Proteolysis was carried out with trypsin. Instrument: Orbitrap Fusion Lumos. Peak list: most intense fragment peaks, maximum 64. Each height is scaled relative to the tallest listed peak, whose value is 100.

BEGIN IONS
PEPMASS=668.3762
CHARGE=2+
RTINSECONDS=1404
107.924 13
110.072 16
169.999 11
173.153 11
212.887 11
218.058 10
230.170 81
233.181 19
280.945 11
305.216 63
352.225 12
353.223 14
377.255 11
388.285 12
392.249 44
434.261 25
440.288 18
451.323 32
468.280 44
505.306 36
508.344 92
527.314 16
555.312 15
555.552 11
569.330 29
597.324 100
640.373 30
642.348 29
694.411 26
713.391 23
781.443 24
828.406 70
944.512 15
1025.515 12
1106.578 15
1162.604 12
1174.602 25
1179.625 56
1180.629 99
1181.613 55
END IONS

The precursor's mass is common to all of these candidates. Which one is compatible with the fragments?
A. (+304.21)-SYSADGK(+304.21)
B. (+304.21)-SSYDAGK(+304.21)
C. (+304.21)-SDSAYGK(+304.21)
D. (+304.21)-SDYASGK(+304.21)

(+304.21)-SYSADGK(+304.21), choice A. How many b and y ions match? 10 for A, 7 for B, 5 for C and 5 for D.

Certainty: confident, 99%
Peak assignments: y1 (451.323), y2 (508.344), y4 (694.411), y5 (781.443), y6 (944.512), b1 (392.249), b2 (555.312), b3 (642.348), b4 (713.391), b5 (828.406), a2 (527.314), cleaved tag (305.216)